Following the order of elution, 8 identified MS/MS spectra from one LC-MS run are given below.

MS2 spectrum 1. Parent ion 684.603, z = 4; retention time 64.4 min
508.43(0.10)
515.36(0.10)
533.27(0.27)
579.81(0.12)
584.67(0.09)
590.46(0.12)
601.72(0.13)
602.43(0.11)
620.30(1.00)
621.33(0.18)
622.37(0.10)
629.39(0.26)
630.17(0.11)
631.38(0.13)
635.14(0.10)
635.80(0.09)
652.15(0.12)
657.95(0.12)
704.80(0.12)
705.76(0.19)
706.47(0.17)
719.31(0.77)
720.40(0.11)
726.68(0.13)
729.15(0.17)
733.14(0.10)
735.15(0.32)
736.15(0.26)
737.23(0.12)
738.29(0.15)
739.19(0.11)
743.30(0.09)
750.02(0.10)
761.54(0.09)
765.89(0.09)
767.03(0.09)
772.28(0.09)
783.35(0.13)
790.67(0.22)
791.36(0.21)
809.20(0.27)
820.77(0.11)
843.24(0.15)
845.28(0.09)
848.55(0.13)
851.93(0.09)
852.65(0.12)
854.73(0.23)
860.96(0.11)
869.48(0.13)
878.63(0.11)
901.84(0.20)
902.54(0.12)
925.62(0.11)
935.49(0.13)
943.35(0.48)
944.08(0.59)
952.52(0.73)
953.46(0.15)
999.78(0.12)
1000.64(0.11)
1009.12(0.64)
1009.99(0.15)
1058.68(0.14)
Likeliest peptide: RNQSFCPTVNLDKLWTLVSEQTR
Reliability: good
Lower-ranked matches: -
Protein: Large ribosomal subunit protein uL15 (RPL27A, P46776) | Protein positions: 65-87 | Protein's organism: Homo sapiens
Fragment matches:
508.43(0.10) = n/a
515.36(0.10) = n/a
533.27(0.27) = y(4)
579.81(0.12) = n/a
584.67(0.09) = n/a
590.46(0.12) = n/a
601.72(0.13) = n/a
602.43(0.11) = n/a
620.30(1.00) = y(5)
621.33(0.18) = y(5) isotope
622.37(0.10) = n/a
629.39(0.26) = n/a
630.17(0.11) = n/a
631.38(0.13) = n/a
635.14(0.10) = n/a
635.80(0.09) = n/a
652.15(0.12) = n/a
657.95(0.12) = n/a
704.80(0.12) = n/a
705.76(0.19) = n/a
706.47(0.17) = n/a
719.31(0.77) = y(6)
720.40(0.11) = y(6) isotope
726.68(0.13) = n/a
729.15(0.17) = n/a
733.14(0.10) = n/a
735.15(0.32) = b(19)(3+)
736.15(0.26) = n/a
737.23(0.12) = n/a
738.29(0.15) = n/a
739.19(0.11) = n/a
743.30(0.09) = n/a
750.02(0.10) = n/a
761.54(0.09) = n/a
765.89(0.09) = n/a
767.03(0.09) = n/a
772.28(0.09) = n/a
783.35(0.13) = n/a
790.67(0.22) = n/a
791.36(0.21) = n/a
809.20(0.27) = n/a
820.77(0.11) = n/a
843.24(0.15) = n/a
845.28(0.09) = n/a
848.55(0.13) = n/a
851.93(0.09) = y(14)(2+)
852.65(0.12) = n/a
854.73(0.23) = n/a
860.96(0.11) = n/a
869.48(0.13) = n/a
878.63(0.11) = n/a
901.84(0.20) = b(15)(2+) or y(15)(2+)
902.54(0.12) = n/a
925.62(0.11) = n/a
935.49(0.13) = n/a
943.35(0.48) = n/a
944.08(0.59) = n/a
952.52(0.73) = n/a
953.46(0.15) = n/a
999.78(0.12) = n/a
1000.64(0.11) = n/a
1009.12(0.64) = b(17)(2+)
1009.99(0.15) = n/a
1058.68(0.14) = b(18)(2+)

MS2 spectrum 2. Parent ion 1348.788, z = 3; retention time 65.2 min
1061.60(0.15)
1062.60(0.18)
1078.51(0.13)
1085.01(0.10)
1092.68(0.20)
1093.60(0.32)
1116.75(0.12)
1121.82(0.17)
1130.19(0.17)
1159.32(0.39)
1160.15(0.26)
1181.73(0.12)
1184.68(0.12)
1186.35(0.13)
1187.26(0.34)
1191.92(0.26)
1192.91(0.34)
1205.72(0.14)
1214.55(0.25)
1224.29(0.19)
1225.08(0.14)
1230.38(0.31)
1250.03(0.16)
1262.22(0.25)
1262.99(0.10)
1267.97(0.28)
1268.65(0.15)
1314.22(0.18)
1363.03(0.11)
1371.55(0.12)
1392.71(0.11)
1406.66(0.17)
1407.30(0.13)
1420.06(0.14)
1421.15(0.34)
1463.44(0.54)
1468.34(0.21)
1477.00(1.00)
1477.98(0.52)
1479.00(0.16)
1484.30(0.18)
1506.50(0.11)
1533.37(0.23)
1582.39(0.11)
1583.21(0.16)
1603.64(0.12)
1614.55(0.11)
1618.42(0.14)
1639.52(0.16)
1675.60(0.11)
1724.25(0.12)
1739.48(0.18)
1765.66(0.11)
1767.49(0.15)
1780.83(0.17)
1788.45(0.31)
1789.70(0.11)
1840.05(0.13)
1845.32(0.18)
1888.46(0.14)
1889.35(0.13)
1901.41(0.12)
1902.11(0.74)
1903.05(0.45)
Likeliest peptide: HLQLAIRNDEELNKLLGRVTIAQGGVLPNIQAVLLPK
Reliability: good
Lower-ranked matches: -
Formula: C181H311N53O51 | Backbone bonds with an ion: 9 of 36
Fragment matches:
1061.60(0.15) = b(9)
1062.60(0.18) = n/a
1078.51(0.13) = n/a
1085.01(0.10) = n/a
1092.68(0.20) = y(10)
1093.60(0.32) = n/a
1116.75(0.12) = n/a
1121.82(0.17) = n/a
1130.19(0.17) = n/a
1159.32(0.39) = b(32)(3+)
1160.15(0.26) = n/a
1181.73(0.12) = n/a
1184.68(0.12) = n/a
1186.35(0.13) = n/a
1187.26(0.34) = n/a
1191.92(0.26) = n/a
1192.91(0.34) = n/a
1205.72(0.14) = y(11)
1214.55(0.25) = b(21)(2+)
1224.29(0.19) = n/a
1225.08(0.14) = n/a
1230.38(0.31) = b(34)(3+)
1250.03(0.16) = y(24)(2+) or b(22)(2+)
1262.22(0.25) = n/a
1262.99(0.10) = n/a
1267.97(0.28) = n/a
1268.65(0.15) = n/a
1314.22(0.18) = n/a
1363.03(0.11) = n/a
1371.55(0.12) = n/a
1392.71(0.11) = n/a
1406.66(0.17) = n/a
1407.30(0.13) = n/a
1420.06(0.14) = n/a
1421.15(0.34) = n/a
1463.44(0.54) = n/a
1468.34(0.21) = n/a
1477.00(1.00) = b(27)(2+)
1477.98(0.52) = n/a
1479.00(0.16) = n/a
1484.30(0.18) = n/a
1506.50(0.11) = n/a
1533.37(0.23) = n/a
1582.39(0.11) = b(29)(2+)
1583.21(0.16) = n/a
1603.64(0.12) = n/a
1614.55(0.11) = n/a
1618.42(0.14) = n/a
1639.52(0.16) = n/a
1675.60(0.11) = n/a
1724.25(0.12) = n/a
1739.48(0.18) = n/a
1765.66(0.11) = n/a
1767.49(0.15) = n/a
1780.83(0.17) = n/a
1788.45(0.31) = b(33)(2+)
1789.70(0.11) = n/a
1840.05(0.13) = n/a
1845.32(0.18) = n/a
1888.46(0.14) = n/a
1889.35(0.13) = n/a
1901.41(0.12) = b(35)(2+)
1902.11(0.74) = n/a
1903.05(0.45) = n/a

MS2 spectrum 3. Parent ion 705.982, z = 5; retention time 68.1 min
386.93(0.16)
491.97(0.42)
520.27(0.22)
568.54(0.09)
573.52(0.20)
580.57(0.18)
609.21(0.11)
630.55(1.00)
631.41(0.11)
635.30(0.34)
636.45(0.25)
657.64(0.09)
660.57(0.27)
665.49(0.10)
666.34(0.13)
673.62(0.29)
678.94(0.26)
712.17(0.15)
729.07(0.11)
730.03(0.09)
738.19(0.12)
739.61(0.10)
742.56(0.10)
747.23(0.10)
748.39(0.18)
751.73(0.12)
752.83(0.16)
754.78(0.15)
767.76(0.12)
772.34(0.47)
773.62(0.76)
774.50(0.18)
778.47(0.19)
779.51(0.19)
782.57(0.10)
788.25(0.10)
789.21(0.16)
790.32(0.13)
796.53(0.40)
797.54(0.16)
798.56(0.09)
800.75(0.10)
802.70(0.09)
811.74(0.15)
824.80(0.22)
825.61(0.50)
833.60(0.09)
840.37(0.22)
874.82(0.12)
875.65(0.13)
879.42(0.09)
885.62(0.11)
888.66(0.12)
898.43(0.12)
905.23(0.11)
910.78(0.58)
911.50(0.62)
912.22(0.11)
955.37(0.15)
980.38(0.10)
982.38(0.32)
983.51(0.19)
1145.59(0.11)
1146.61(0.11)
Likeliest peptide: EVVNKLIPDSIGKDIEKACQSIYPLHDVFVR
Reliability: good
Lower-ranked matches: -
Protein: Small ribosomal subunit protein eS1 (RPS3A, P61247) | Protein positions: 183-213 | Protein's organism: Homo sapiens
Fragment matches:
386.93(0.16) = n/a
491.97(0.42) = y(8)(2+)
520.27(0.22) = y(4)
568.54(0.09) = n/a
573.52(0.20) = n/a
580.57(0.18) = n/a
609.21(0.11) = n/a
630.55(1.00) = n/a
631.41(0.11) = n/a
635.30(0.34) = y(5)
636.45(0.25) = n/a
657.64(0.09) = n/a
660.57(0.27) = n/a
665.49(0.10) = n/a
666.34(0.13) = b(6)-17
673.62(0.29) = y(17)(3+) or y(11)(2+)
678.94(0.26) = n/a
712.17(0.15) = n/a
729.07(0.11) = n/a
730.03(0.09) = n/a
738.19(0.12) = n/a
739.61(0.10) = n/a
742.56(0.10) = n/a
747.23(0.10) = n/a
748.39(0.18) = n/a
751.73(0.12) = n/a
752.83(0.16) = n/a
754.78(0.15) = n/a
767.76(0.12) = n/a
772.34(0.47) = y(6)
773.62(0.76) = y(20)(3+)
774.50(0.18) = n/a
778.47(0.19) = b(7)-18
779.51(0.19) = n/a
782.57(0.10) = n/a
788.25(0.10) = n/a
789.21(0.16) = n/a
790.32(0.13) = n/a
796.53(0.40) = b(7)
797.54(0.16) = b(7) isotope
798.56(0.09) = n/a
800.75(0.10) = n/a
802.70(0.09) = n/a
811.74(0.15) = n/a
824.80(0.22) = n/a
825.61(0.50) = n/a
833.60(0.09) = n/a
840.37(0.22) = n/a
874.82(0.12) = n/a
875.65(0.13) = n/a
879.42(0.09) = n/a
885.62(0.11) = n/a
888.66(0.12) = y(15)(2+)
898.43(0.12) = n/a
905.23(0.11) = n/a
910.78(0.58) = y(24)(3+)
911.50(0.62) = n/a
912.22(0.11) = n/a
955.37(0.15) = n/a
980.38(0.10) = n/a
982.38(0.32) = y(8)
983.51(0.19) = y(8) isotope
1145.59(0.11) = y(9)
1146.61(0.11) = n/a

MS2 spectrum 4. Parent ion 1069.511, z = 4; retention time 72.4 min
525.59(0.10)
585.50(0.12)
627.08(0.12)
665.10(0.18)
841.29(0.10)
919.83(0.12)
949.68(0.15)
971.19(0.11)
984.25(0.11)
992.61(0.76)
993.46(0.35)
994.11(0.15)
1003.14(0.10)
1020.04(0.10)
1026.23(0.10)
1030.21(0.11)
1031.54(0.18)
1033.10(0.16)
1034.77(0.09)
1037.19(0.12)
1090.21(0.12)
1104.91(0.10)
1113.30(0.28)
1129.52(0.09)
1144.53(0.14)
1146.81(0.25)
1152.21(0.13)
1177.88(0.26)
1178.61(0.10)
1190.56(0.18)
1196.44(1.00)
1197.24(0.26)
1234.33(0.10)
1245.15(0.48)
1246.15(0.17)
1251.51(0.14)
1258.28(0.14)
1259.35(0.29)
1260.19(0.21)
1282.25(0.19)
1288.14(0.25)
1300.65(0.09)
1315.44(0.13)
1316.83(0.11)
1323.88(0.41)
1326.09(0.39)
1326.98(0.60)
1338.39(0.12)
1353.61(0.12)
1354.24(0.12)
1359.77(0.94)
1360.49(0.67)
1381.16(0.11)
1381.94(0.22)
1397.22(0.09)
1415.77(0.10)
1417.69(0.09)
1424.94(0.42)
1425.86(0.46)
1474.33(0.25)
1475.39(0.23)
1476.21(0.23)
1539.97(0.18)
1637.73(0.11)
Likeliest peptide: AKVDEFPLCGHMVSDEYEQLSSEALEAARICANKYMVK
Reliability: good
Lower-ranked matches: -
Protein: Large ribosomal subunit protein uL16 (RPL10, P27635) | Protein positions: 41-78 | Protein's organism: Homo sapiens
Fragment matches:
525.59(0.10) = n/a
585.50(0.12) = n/a
627.08(0.12) = n/a
665.10(0.18) = b(12)(2+)
841.29(0.10) = n/a
919.83(0.12) = n/a
949.68(0.15) = n/a
971.19(0.11) = n/a
984.25(0.11) = n/a
992.61(0.76) = y(18)(2+)
993.46(0.35) = n/a
994.11(0.15) = b(27)(3+)
1003.14(0.10) = n/a
1020.04(0.10) = n/a
1026.23(0.10) = b(18)(2+)
1030.21(0.11) = n/a
1031.54(0.18) = n/a
1033.10(0.16) = n/a
1034.77(0.09) = n/a
1037.19(0.12) = n/a
1090.21(0.12) = b(19)(2+)
1104.91(0.10) = n/a
1113.30(0.28) = y(20)(2+)
1129.52(0.09) = n/a
1144.53(0.14) = n/a
1146.81(0.25) = b(20)(2+)
1152.21(0.13) = n/a
1177.88(0.26) = y(21)(2+)
1178.61(0.10) = n/a
1190.56(0.18) = n/a
1196.44(1.00) = n/a
1197.24(0.26) = n/a
1234.33(0.10) = n/a
1245.15(0.48) = y(33)(3+)
1246.15(0.17) = n/a
1251.51(0.14) = n/a
1258.28(0.14) = n/a
1259.35(0.29) = y(22)(2+)
1260.19(0.21) = n/a
1282.25(0.19) = n/a
1288.14(0.25) = y(34)(3+)
1300.65(0.09) = a(12) or b(35)(3+)
1315.44(0.13) = n/a
1316.83(0.11) = n/a
1323.88(0.41) = y(23)(2+)
1326.09(0.39) = n/a
1326.98(0.60) = n/a
1338.39(0.12) = n/a
1353.61(0.12) = n/a
1354.24(0.12) = n/a
1359.77(0.94) = y(36)(3+)
1360.49(0.67) = n/a
1381.16(0.11) = y(24)(2+) or b(25)-18(2+)
1381.94(0.22) = n/a
1397.22(0.09) = n/a
1415.77(0.10) = n/a
1417.69(0.09) = n/a
1424.94(0.42) = y(25)(2+)
1425.86(0.46) = n/a
1474.33(0.25) = y(26)(2+)
1475.39(0.23) = n/a
1476.21(0.23) = n/a
1539.97(0.18) = y(27)(2+)
1637.73(0.11) = n/a

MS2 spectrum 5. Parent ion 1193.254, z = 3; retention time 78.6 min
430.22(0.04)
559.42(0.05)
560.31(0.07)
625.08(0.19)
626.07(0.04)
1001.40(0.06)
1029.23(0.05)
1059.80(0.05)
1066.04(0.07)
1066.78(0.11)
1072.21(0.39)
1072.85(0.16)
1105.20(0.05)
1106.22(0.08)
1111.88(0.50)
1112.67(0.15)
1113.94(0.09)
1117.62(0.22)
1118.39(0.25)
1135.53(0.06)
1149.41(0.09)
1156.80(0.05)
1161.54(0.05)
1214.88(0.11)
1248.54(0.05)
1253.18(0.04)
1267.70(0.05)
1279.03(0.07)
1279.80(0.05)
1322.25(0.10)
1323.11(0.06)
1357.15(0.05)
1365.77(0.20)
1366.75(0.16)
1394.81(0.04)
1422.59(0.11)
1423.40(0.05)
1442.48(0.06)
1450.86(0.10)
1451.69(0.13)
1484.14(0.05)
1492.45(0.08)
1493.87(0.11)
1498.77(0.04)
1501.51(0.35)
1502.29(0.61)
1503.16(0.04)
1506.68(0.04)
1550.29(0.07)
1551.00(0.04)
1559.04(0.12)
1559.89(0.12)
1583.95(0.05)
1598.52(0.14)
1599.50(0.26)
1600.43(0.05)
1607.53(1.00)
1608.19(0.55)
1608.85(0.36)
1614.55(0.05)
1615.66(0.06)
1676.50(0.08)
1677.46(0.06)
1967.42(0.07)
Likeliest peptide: QVHPDTGISSKAMGIMNSFVNDIFERIAGEASR
Reliability: good
Lower-ranked matches: -
Formula: C153H245N45O50S2 | Backbone bonds with an ion: 12 of 32
Fragment matches:
430.22(0.04) = y(8)(2+)
559.42(0.05) = n/a
560.31(0.07) = b(5)-17
625.08(0.19) = y(11)(2+)
626.07(0.04) = n/a
1001.40(0.06) = n/a
1029.23(0.05) = n/a
1059.80(0.05) = n/a
1066.04(0.07) = n/a
1066.78(0.11) = n/a
1072.21(0.39) = y(30)(3+)
1072.85(0.16) = n/a
1105.20(0.05) = n/a
1106.22(0.08) = n/a
1111.88(0.50) = n/a
1112.67(0.15) = n/a
1113.94(0.09) = y(20)(2+)
1117.62(0.22) = y(10)-18 or y(31)(3+)
1118.39(0.25) = n/a
1135.53(0.06) = y(10)
1149.41(0.09) = n/a
1156.80(0.05) = n/a
1161.54(0.05) = n/a
1214.88(0.11) = y(22)(2+)
1248.54(0.05) = y(11)
1253.18(0.04) = n/a
1267.70(0.05) = n/a
1279.03(0.07) = y(23)(2+)
1279.80(0.05) = n/a
1322.25(0.10) = y(24)(2+)
1323.11(0.06) = n/a
1357.15(0.05) = n/a
1365.77(0.20) = y(25)(2+)
1366.75(0.16) = n/a
1394.81(0.04) = n/a
1422.59(0.11) = y(26)(2+)
1423.40(0.05) = n/a
1442.48(0.06) = n/a
1450.86(0.10) = y(27)(2+)
1451.69(0.13) = n/a
1484.14(0.05) = n/a
1492.45(0.08) = y(28)-18(2+)
1493.87(0.11) = n/a
1498.77(0.04) = n/a
1501.51(0.35) = y(28)(2+)
1502.29(0.61) = n/a
1503.16(0.04) = n/a
1506.68(0.04) = n/a
1550.29(0.07) = n/a
1551.00(0.04) = n/a
1559.04(0.12) = y(29)(2+) or b(29)(2+)
1559.89(0.12) = y(14)-17
1583.95(0.05) = n/a
1598.52(0.14) = y(30)-18(2+)
1599.50(0.26) = n/a
1600.43(0.05) = n/a
1607.53(1.00) = y(30)(2+)
1608.19(0.55) = n/a
1608.85(0.36) = n/a
1614.55(0.05) = n/a
1615.66(0.06) = n/a
1676.50(0.08) = n/a
1677.46(0.06) = n/a
1967.42(0.07) = n/a

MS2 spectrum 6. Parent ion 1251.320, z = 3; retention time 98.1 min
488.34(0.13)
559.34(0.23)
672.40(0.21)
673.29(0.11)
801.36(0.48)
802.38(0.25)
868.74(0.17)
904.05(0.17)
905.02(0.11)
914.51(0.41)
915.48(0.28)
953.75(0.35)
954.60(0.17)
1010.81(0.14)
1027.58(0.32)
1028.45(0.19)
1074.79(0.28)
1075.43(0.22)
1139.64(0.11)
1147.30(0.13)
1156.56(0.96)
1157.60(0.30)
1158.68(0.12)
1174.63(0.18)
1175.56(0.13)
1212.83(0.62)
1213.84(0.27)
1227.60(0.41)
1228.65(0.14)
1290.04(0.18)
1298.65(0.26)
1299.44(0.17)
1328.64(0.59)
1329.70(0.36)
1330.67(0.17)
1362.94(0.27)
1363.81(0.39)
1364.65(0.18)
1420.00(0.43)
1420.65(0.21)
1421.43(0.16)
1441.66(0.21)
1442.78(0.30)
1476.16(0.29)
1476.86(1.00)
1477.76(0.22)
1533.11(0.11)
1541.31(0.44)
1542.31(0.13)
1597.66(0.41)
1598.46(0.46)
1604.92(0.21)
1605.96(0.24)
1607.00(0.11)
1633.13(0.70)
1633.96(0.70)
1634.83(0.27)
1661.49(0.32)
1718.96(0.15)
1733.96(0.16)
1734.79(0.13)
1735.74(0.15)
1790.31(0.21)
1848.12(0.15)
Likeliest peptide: KGNYAERVGAGAPVYMAAVLEYLTAEILELAGNAAR
Reliability: good
Lower-ranked matches: -
Formula: C167H267N45O51S | Backbone bonds with an ion: 16 of 35
Fragment matches:
488.34(0.13) = b(9)(2+) or y(5)
559.34(0.23) = y(6)
672.40(0.21) = y(7)
673.29(0.11) = y(7) isotope
801.36(0.48) = y(8)
802.38(0.25) = y(8) isotope
868.74(0.17) = n/a
904.05(0.17) = b(18)(2+)
905.02(0.11) = n/a
914.51(0.41) = y(9)
915.48(0.28) = y(9) isotope
953.75(0.35) = b(19)(2+)
954.60(0.17) = n/a
1010.81(0.14) = n/a
1027.58(0.32) = y(10)
1028.45(0.19) = n/a
1074.79(0.28) = b(21)(2+)
1075.43(0.22) = n/a
1139.64(0.11) = y(11)-17
1147.30(0.13) = n/a
1156.56(0.96) = y(11)
1157.60(0.30) = y(11) isotope
1158.68(0.12) = n/a
1174.63(0.18) = b(12)
1175.56(0.13) = b(12) isotope
1212.83(0.62) = b(23)(2+)
1213.84(0.27) = n/a
1227.60(0.41) = y(12)
1228.65(0.14) = y(12) isotope
1290.04(0.18) = n/a
1298.65(0.26) = b(25)(2+)
1299.44(0.17) = n/a
1328.64(0.59) = y(13)
1329.70(0.36) = y(13) isotope
1330.67(0.17) = n/a
1362.94(0.27) = b(26)(2+)
1363.81(0.39) = n/a
1364.65(0.18) = n/a
1420.00(0.43) = b(27)(2+)
1420.65(0.21) = n/a
1421.43(0.16) = n/a
1441.66(0.21) = y(14)
1442.78(0.30) = n/a
1476.16(0.29) = b(28)(2+)
1476.86(1.00) = n/a
1477.76(0.22) = n/a
1533.11(0.11) = n/a
1541.31(0.44) = n/a
1542.31(0.13) = n/a
1597.66(0.41) = b(30)(2+)
1598.46(0.46) = n/a
1604.92(0.21) = y(15)
1605.96(0.24) = y(15) isotope
1607.00(0.11) = n/a
1633.13(0.70) = b(31)(2+)
1633.96(0.70) = n/a
1634.83(0.27) = n/a
1661.49(0.32) = b(32)(2+)
1718.96(0.15) = n/a
1733.96(0.16) = y(16)
1734.79(0.13) = y(16) isotope
1735.74(0.15) = n/a
1790.31(0.21) = n/a
1848.12(0.15) = n/a

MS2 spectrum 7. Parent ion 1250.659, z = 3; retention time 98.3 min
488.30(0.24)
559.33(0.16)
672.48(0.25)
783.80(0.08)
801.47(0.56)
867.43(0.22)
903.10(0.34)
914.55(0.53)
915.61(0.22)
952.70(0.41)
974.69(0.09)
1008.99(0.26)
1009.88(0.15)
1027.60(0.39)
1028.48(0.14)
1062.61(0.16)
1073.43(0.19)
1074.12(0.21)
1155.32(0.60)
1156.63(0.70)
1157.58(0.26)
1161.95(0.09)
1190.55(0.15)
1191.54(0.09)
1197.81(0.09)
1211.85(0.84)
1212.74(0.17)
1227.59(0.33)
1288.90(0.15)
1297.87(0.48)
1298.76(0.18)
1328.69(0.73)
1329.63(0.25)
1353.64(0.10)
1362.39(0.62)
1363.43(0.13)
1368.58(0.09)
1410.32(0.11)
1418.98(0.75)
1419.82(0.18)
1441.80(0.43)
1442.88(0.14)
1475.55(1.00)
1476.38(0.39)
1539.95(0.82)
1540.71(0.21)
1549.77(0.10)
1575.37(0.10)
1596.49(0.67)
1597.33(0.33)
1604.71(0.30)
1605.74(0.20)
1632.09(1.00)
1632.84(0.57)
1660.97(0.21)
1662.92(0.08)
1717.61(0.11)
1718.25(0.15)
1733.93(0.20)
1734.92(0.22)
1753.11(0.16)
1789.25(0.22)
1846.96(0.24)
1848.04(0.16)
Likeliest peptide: KGNYSERVGAGAPVYLAAVLEYLTAEILELAGNAAR
Reliability: good
Lower-ranked matches: -
Formula: C168H269N45O52 | Backbone bonds with an ion: 19 of 35
Fragment matches:
488.30(0.24) = y(5)
559.33(0.16) = y(6)
672.48(0.25) = y(7)
783.80(0.08) = n/a
801.47(0.56) = y(8)
867.43(0.22) = b(17)(2+) or y(16)(2+)
903.10(0.34) = b(18)(2+)
914.55(0.53) = y(9)
915.61(0.22) = y(9) isotope
952.70(0.41) = b(19)(2+)
974.69(0.09) = n/a
1008.99(0.26) = y(19)(2+) or b(20)(2+)
1009.88(0.15) = n/a
1027.60(0.39) = y(10)
1028.48(0.14) = y(10) isotope
1062.61(0.16) = b(10)
1073.43(0.19) = b(21)(2+)
1074.12(0.21) = n/a
1155.32(0.60) = b(22)(2+)
1156.63(0.70) = y(11)
1157.58(0.26) = y(11) isotope
1161.95(0.09) = n/a
1190.55(0.15) = b(12)
1191.54(0.09) = b(12) isotope
1197.81(0.09) = n/a
1211.85(0.84) = b(23)(2+)
1212.74(0.17) = n/a
1227.59(0.33) = y(12)
1288.90(0.15) = b(25)-18(2+)
1297.87(0.48) = b(25)(2+)
1298.76(0.18) = n/a
1328.69(0.73) = y(13)
1329.63(0.25) = y(13) isotope
1353.64(0.10) = n/a
1362.39(0.62) = b(26)(2+)
1363.43(0.13) = n/a
1368.58(0.09) = n/a
1410.32(0.11) = n/a
1418.98(0.75) = b(27)(2+)
1419.82(0.18) = n/a
1441.80(0.43) = y(14)
1442.88(0.14) = y(14) isotope
1475.55(1.00) = b(28)(2+)
1476.38(0.39) = n/a
1539.95(0.82) = b(29)(2+)
1540.71(0.21) = n/a
1549.77(0.10) = b(15)
1575.37(0.10) = n/a
1596.49(0.67) = b(30)(2+)
1597.33(0.33) = n/a
1604.71(0.30) = y(15)
1605.74(0.20) = y(15) isotope
1632.09(1.00) = b(31)(2+)
1632.84(0.57) = n/a
1660.97(0.21) = n/a
1662.92(0.08) = b(16)
1717.61(0.11) = b(33)(2+)
1718.25(0.15) = n/a
1733.93(0.20) = y(16) or b(17)
1734.92(0.22) = n/a
1753.11(0.16) = b(34)(2+)
1789.25(0.22) = n/a
1846.96(0.24) = y(17)
1848.04(0.16) = y(17) isotope

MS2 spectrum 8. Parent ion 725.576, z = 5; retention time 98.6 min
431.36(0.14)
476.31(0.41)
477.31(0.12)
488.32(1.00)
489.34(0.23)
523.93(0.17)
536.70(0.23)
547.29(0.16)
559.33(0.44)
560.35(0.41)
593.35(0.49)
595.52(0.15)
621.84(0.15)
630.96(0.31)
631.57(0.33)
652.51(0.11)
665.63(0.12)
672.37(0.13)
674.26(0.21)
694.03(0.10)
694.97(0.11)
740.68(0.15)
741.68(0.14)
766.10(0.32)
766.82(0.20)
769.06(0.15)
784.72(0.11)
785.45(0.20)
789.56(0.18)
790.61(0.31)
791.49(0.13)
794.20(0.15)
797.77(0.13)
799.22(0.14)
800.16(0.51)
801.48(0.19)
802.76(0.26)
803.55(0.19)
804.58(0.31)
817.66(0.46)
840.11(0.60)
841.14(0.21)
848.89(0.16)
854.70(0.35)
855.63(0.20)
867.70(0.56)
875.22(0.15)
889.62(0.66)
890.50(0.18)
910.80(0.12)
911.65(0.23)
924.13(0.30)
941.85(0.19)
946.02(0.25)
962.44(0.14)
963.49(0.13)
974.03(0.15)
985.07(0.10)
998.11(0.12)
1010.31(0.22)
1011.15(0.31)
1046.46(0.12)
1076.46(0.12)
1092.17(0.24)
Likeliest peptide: GNYAERVGAGAPVYMAAVLEYLTAEILELAGNAAR
Reliability: good
Lower-ranked matches: -
Formula: C161H255N43O50S | Backbone bonds with an ion: 14 of 34
Fragment matches:
431.36(0.14) = y(4)
476.31(0.41) = n/a
477.31(0.12) = n/a
488.32(1.00) = y(5)
489.34(0.23) = y(5) isotope
523.93(0.17) = b(11)(2+)
536.70(0.23) = n/a
547.29(0.16) = n/a
559.33(0.44) = y(6)
560.35(0.41) = n/a
593.35(0.49) = n/a
595.52(0.15) = n/a
621.84(0.15) = b(13)(2+)
630.96(0.31) = n/a
631.57(0.33) = n/a
652.51(0.11) = n/a
665.63(0.12) = n/a
672.37(0.13) = y(7)
674.26(0.21) = n/a
694.03(0.10) = n/a
694.97(0.11) = n/a
740.68(0.15) = n/a
741.68(0.14) = n/a
766.10(0.32) = n/a
766.82(0.20) = n/a
769.06(0.15) = b(15)(2+)
784.72(0.11) = n/a
785.45(0.20) = n/a
789.56(0.18) = n/a
790.61(0.31) = b(7)
791.49(0.13) = b(7) isotope
794.20(0.15) = n/a
797.77(0.13) = n/a
799.22(0.14) = n/a
800.16(0.51) = n/a
801.48(0.19) = y(8)
802.76(0.26) = n/a
803.55(0.19) = n/a
804.58(0.31) = b(16)(2+)
817.66(0.46) = n/a
840.11(0.60) = b(17)(2+)
841.14(0.21) = n/a
848.89(0.16) = n/a
854.70(0.35) = n/a
855.63(0.20) = n/a
867.70(0.56) = y(16)(2+)
875.22(0.15) = n/a
889.62(0.66) = b(18)(2+)
890.50(0.18) = n/a
910.80(0.12) = n/a
911.65(0.23) = n/a
924.13(0.30) = y(17)(2+)
941.85(0.19) = n/a
946.02(0.25) = b(19)(2+)
962.44(0.14) = n/a
963.49(0.13) = n/a
974.03(0.15) = n/a
985.07(0.10) = n/a
998.11(0.12) = n/a
1010.31(0.22) = n/a
1011.15(0.31) = n/a
1046.46(0.12) = b(11)
1076.46(0.12) = n/a
1092.17(0.24) = b(21)(2+)

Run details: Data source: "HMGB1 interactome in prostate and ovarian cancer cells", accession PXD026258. The sample was obtained from Homo sapiens. The sample: material: cancer cells. Digestion enzyme: trypsin. Spectra from LTQ Orbitrap Velos, fragmentation method CID. Expect fragment mass errors of up to 0.5 m/z.